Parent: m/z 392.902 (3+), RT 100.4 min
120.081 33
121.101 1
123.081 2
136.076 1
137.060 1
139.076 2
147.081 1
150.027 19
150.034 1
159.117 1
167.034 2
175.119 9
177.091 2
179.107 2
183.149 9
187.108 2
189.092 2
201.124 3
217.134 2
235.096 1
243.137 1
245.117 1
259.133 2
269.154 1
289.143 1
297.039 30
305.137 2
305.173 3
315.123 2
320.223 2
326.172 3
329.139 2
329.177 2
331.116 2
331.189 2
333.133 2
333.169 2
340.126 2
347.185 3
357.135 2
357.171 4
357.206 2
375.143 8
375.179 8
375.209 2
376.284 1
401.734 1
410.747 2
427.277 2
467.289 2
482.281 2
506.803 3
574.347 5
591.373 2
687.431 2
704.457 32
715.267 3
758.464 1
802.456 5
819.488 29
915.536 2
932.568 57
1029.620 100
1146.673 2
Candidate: FPIDIFIRR (99%)
Formula: C57H89N15O12; Calculated mass: 1175.6815 Da; Matched intensity: 65%; Bonds covered: 6 of 8; Source protein: NXPE family member 1 (NXPE1, Q8N323); Location: 445-453; Observed mass: 1175.684 Da
Marked peaks: {"120.081": "imm. F", "175.119": "y1", "217.134": "a2", "326.172": "internal-PID", "401.734": "y6-NH3^2", "427.277": "y3-NH3", "506.803": "y8-NH3^2", "574.347": "y4-NH3", "591.373": "y4", "687.431": "y5-NH3", "704.457": "y5", "802.456": "y6-NH3", "819.488": "y6", "915.536": "y7-NH3", "932.568": "y7", "1029.620": "y8"}

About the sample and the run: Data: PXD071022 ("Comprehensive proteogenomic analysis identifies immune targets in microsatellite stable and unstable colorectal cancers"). Derived from Homo sapiens. Sample details: material: primary tumor tissue (colon); clinical group: colorectal adenocarcinoma; extract: HLA class I peptides (W6/32 immunoprecipitation). Digestion: none; peptides measured without protease treatment. Data acquired on Orbitrap Ascend.